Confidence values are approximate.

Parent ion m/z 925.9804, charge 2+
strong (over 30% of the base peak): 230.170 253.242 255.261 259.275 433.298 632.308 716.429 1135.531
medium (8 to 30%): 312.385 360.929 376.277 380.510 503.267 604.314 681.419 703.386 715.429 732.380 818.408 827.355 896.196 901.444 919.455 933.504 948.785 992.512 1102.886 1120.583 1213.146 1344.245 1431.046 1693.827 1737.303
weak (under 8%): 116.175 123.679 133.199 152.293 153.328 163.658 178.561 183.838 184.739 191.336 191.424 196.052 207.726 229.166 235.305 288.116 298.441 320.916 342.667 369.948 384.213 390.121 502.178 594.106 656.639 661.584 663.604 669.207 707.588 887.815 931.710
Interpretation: (+229.16)-SGEEVSTTDPWGK(+229.16) (confidence 0.99)
Mods: a TMT 6/10/11-plex tag on the N-terminus and a TMT 6/10/11-plex tag on K13; Precursor error: -0.1 ppm; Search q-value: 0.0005; Protein: Uncharacterized protein (MGAL_10B091240, A0A8B6BMA1); Residues: 69-81; Measured neutral mass: 1849.946 Da; Order not fixed by the main ion series: S1-E3, T8-D9, P10-W11
Interpreted peaks:
ion	m/z
intact tag	230.170
y1	376.277
y2	433.298
b3	503.267
a4	604.314
b4	632.308
y4	716.429
b6	818.408
b7-H2O	901.444
b7	919.455
y8	1120.583
b9	1135.531

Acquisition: The sample was prepared from Mytilus galloprovincialis. Experimental condition: run type: fraction series; material: gills; mixed conditions: control, solvent control (acetone) and TDCPP 10 µg/L at 7 and 28 days; extract: high pH reversed-phase peptide fraction; fraction: fraction 3. The protease here was trypsin. MS instrument: LTQ Orbitrap Elite.